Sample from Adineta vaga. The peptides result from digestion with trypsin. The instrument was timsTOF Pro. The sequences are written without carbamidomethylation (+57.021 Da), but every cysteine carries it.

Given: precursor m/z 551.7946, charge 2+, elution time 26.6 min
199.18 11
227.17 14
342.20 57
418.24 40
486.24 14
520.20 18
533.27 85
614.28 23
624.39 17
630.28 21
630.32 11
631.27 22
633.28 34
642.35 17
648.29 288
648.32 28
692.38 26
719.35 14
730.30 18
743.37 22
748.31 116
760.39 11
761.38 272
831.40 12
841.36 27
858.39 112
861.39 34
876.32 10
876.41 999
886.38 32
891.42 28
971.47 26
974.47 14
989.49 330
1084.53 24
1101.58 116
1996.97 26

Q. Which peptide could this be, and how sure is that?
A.
* LLDIDDDRK - 0.99

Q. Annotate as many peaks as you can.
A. 418.24 [y3] | 533.27 [y4] | 648.29 [y5] | 761.38 [y6] | 876.41 [y7] | 989.49 [y8] | 227.17 [b2] | 342.20 [b3] | 630.28 [y5-H2O] | 631.27 [y5-NH3] | 743.37 [y6-H2O] | 858.39 [y7-H2O] | 971.47 [y8-H2O] | 486.24 [y8-H2O++] | 199.18 [a2]